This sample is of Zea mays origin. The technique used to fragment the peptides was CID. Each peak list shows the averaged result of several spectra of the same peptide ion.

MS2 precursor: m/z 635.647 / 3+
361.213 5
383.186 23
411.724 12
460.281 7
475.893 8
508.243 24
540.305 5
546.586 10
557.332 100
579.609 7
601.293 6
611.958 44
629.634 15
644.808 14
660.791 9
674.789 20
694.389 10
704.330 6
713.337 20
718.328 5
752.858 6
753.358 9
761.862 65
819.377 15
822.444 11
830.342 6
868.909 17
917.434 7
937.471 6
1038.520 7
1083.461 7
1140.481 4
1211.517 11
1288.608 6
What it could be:
1. APVDPHSYTDGAHPVVSR: secure, 99%
Stretches of unproven order: V16-R18
Marked peaks: 361.213: y3; 460.281: y4; 557.332: y5; 694.389: y6; 822.444: y8; 411.724: y8^2; 937.471: y9; 1038.520: y10; 601.293: y11^2; 1288.608: y12; 644.808: y12^2; 713.337: y13^2; 761.862: y14^2; 819.377: y15^2; 546.586: y15^3; 868.909: y16^2; 579.609: y16^3; 917.434: y17^2; 611.958: y17^3; 383.186: b4; 704.330: b7; 1083.461: b10; 1140.481: b11; 1211.517: b12; 674.789: b13^2; 540.305: y5-17; 752.858: y14-18^2; 629.634: prec-18^3; 753.358: y14-18^2+i